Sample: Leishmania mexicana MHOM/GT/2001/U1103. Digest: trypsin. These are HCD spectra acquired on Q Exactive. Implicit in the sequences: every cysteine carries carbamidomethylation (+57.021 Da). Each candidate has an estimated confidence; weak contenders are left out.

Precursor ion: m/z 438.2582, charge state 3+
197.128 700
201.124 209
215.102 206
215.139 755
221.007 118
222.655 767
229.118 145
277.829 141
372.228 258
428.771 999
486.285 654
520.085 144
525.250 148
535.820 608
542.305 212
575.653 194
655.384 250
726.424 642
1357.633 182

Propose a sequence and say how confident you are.
EIVDLALDRIR
Reliability: very high
Runners-up: nothing close

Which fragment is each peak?
428.77 is y7++, 222.66 is y3++, 215.14 is a2, 486.29 is y8++, 726.42 is y6-NH3, 535.82 is y9++, 372.23 is y6++, 655.38 is y5-NH3, 542.31 is y4-NH3, 201.12 is internal-DL-CO, 215.10 is internal-VD, 229.12 is internal-DL

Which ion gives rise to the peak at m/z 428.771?
The peak at m/z 428.771 comes from y7++, that is, the last 7 residues (LALDRIR), charge 2+.

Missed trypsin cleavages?
The chain stayed uncut after R9, which makes 1.